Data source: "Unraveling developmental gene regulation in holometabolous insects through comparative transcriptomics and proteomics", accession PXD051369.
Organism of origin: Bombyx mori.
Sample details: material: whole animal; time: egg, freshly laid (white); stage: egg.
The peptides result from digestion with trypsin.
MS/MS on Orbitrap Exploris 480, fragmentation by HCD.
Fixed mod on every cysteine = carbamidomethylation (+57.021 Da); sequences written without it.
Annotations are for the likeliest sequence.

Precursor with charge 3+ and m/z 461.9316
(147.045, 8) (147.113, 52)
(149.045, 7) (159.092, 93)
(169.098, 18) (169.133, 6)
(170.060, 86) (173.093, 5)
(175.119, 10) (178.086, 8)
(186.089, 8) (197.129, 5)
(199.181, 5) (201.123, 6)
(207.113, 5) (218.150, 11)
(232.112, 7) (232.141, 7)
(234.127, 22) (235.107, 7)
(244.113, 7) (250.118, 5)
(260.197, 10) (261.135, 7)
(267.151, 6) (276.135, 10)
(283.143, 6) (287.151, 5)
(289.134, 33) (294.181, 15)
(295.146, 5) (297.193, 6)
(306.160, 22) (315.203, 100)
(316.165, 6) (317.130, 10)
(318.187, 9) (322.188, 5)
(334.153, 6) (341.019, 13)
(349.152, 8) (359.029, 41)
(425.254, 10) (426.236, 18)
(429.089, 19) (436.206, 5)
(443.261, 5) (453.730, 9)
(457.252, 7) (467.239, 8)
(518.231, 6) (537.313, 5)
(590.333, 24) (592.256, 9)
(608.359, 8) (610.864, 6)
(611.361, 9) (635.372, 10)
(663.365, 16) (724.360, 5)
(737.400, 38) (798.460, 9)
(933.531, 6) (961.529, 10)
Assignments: y1 (147.11) | y2 (260.20) | y4 (537.31) | y10(2+) (610.86) | b3 (467.24) | b3(2+) (234.13) | b5 (663.37) | b8 (961.53) | a2 (283.14) | a5 (635.37) | a8 (933.53) | y10(2+) isotope (611.36)
Top candidate: YFRPVLANYIK
How sure: good
Formula: C68H102N16O15
Precursor mass error: +1.4 ppm
Share of listed intensity explained: 17%
Bonds covered: 7 of 10
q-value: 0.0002
Precursor neutral mass: 1382.773 Da
Order taken from the database: F2-R3, P4-V5, L6-A7